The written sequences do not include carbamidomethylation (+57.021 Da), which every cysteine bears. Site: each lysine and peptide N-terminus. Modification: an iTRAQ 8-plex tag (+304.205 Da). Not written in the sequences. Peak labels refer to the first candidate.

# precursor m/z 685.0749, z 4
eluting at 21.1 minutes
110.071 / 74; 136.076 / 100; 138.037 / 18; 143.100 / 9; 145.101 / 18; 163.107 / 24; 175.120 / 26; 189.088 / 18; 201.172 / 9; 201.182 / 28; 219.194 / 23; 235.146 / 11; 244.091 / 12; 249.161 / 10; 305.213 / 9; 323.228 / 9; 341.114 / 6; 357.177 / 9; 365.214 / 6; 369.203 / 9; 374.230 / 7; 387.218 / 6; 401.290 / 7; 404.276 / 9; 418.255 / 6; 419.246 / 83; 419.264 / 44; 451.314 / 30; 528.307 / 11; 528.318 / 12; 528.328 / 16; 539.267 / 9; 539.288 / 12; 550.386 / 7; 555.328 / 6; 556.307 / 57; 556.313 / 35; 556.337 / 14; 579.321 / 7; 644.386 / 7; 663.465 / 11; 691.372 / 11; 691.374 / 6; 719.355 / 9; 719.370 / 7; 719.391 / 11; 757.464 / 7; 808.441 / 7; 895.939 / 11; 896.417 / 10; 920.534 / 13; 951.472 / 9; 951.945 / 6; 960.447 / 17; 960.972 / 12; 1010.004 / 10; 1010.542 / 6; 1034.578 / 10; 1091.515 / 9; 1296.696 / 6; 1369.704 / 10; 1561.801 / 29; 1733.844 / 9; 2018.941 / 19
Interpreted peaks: 110.071: imm(H), 136.076: imm(Y), 175.120: y1, 244.091: internal-EN, 305.213: intact tag, 357.177: internal-INE, 401.290: y3, 419.264: b1, 528.318: a2, 539.288: b2-NH3, 556.313: b2, 644.386: y5, 691.374: a3, 719.370: b3, 757.464: y6, 895.939: y16 2+, 920.534: y7, 951.472: y17-H2O 2+, 951.945: y17-NH3 2+, 960.447: y17 2+, 1010.004: y18 2+, 1034.578: y8, 1091.515: y19 2+, 1561.801: y13, 1733.844: y15, 2018.941: y18
Top candidate: NHYVEGGDAGNRENYINELIR
How sure: 0.99
Elemental formula: C110[13C]7H181N36[15N]O39
Calculated mass: 2736.3523 Da
Bond coverage: 13 of 20
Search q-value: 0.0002

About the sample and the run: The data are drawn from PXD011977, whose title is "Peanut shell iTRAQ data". Sample source (organism): Arachis hypogaea. Conditions of this sample: run type: fraction series; material: shell; extract: high-pH reversed-phase peptide fraction; itraq channels: mixed treatment conditions. The proteins underwent trypsin digestion. Spectra from TripleTOF 5600.